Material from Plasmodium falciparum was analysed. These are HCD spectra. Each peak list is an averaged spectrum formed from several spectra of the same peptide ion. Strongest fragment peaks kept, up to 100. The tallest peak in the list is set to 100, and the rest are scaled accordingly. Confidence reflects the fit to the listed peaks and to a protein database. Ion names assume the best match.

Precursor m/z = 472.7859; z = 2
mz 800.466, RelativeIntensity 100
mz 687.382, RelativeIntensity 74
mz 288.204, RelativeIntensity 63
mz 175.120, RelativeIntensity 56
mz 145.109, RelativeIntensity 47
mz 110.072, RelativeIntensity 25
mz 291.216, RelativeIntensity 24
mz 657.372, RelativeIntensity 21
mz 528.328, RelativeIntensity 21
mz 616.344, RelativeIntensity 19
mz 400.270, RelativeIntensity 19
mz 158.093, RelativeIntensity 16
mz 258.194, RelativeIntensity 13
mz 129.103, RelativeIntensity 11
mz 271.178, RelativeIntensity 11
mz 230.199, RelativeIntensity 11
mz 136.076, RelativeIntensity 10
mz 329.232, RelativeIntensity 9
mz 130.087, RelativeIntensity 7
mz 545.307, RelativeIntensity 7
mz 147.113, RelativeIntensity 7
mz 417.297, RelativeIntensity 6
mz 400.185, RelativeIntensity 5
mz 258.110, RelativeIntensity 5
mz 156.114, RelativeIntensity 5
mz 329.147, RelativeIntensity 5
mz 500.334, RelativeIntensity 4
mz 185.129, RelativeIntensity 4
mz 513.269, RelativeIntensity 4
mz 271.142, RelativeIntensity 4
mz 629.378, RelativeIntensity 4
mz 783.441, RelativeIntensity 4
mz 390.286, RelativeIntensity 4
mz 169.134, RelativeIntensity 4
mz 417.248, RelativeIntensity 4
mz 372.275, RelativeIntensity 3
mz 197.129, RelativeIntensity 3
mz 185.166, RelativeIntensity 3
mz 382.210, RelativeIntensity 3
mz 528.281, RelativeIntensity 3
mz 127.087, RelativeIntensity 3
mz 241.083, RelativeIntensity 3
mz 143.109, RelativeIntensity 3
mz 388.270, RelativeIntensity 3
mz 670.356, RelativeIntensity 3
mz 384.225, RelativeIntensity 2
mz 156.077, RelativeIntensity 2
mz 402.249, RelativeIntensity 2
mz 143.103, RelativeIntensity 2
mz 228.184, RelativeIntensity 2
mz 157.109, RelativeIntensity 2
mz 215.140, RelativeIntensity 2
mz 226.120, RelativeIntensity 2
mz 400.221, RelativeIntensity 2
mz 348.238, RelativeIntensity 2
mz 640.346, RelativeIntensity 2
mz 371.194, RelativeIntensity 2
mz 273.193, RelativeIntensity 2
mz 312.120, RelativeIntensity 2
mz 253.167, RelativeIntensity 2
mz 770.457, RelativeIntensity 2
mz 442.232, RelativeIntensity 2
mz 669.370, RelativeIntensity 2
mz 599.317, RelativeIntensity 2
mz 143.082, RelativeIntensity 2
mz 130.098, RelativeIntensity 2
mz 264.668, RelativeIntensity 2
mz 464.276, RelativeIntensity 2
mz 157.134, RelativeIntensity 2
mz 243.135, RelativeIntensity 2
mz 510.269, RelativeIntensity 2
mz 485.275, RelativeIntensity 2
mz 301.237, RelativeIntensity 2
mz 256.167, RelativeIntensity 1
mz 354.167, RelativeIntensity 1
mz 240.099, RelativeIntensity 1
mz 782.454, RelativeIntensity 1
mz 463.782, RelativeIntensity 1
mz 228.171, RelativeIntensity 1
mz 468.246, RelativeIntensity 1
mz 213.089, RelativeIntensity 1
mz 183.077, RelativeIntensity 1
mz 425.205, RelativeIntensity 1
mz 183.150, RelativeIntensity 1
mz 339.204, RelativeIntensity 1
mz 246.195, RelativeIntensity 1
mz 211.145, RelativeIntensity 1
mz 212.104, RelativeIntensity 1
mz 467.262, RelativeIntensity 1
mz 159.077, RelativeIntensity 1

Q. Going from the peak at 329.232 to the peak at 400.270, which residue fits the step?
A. For a gap of 71.038, the match is alanine (A), with residue mass 71.037.

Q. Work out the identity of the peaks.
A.
m/z 175.12: y1 +R
m/z 288.20: y2 +L
m/z 417.25: y3 +E
m/z 545.31: y4 +Q
m/z 616.34: y5 +A
m/z 687.38: y6 +A
m/z 258.19: b1 +[+144.1021]-L
m/z 329.23: b2 +A
m/z 400.27: b3 +A
m/z 528.33: b4 +Q
m/z 657.37: b5 +E
m/z 770.46: b6 +L
m/z 157.11: y1-H2O
m/z 158.09: y1-NH3
m/z 271.18: y2-NH3
m/z 400.22: y3-NH3
m/z 528.28: y4-NH3
m/z 599.32: y5-NH3
m/z 669.37: y6-H2O
m/z 670.36: y6-NH3
m/z 640.35: b5-NH3
m/z 230.20: a1
m/z 301.24: a2
m/z 372.28: a3
m/z 500.33: a4
m/z 629.38: a5
m/z 463.78: p-H2O++
m/z 464.28: p-NH3++
m/z 143.08: int AA
m/z 215.14: int EL-CO
m/z 240.10: int QE-H2O
m/z 243.14: int EL
m/z 258.11: int QE
m/z 271.14: int AAQ
m/z 329.15: int AQE
m/z 371.19: int QEL
m/z 400.19: int AAQE
m/z 442.23: int AQEL
m/z 145.11: cleaved tag

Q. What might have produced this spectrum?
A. {"[+144.1021]-LAAQELR": "99%"}

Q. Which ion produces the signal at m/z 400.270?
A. m/z 400.270 is labelled b3, which refers to the first 3 residues (LAA), charge 1+.